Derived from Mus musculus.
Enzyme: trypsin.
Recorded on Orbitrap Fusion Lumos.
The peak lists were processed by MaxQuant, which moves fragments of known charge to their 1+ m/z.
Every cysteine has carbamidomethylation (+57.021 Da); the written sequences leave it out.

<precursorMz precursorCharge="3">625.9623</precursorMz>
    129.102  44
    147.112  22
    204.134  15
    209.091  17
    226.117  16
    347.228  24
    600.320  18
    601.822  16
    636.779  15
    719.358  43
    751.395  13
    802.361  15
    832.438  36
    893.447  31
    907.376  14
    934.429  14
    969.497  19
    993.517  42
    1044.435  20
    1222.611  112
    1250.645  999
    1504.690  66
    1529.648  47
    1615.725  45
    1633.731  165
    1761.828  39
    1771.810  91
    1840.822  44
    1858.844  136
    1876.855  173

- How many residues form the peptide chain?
  Residues: 16.

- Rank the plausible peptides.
  * NKEDQYEHLDAADVTK 0.99

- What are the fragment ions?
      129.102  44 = y_1-H2O
    147.112  22 = y_1
    204.134  15 = ?
    209.091  17 = ?
    226.117  16 = b_2-NH3
    347.228  24 = y_3
    600.320  18 = ?
    601.822  16 = ?
    636.779  15 = b_10^2
    719.358  43 = y_7
    751.395  13 = ?
    802.361  15 = ?
    832.438  36 = y_8
    893.447  31 = ?
    907.376  14 = b_7
    934.429  14 = ?
    969.497  19 = y_9
    993.517  42 = ?
    1044.435  20 = b_8
    1222.611  112 = ?
    1250.645  999 = ?
    1504.690  66 = y_13
    1529.648  47 = b_13
    1615.725  45 = y_14-H2O
    1633.731  165 = y_14
    1761.828  39 = y_15
    1771.810  91 = ?
    1840.822  44 = ?
    1858.844  136 = ?
    1876.855  173 = ?

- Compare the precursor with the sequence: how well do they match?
  Calc. m/z 625.9622, error +0.2 ppm.

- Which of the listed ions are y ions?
  y1, y3, y7, y8, y9, y13, y14 and y15.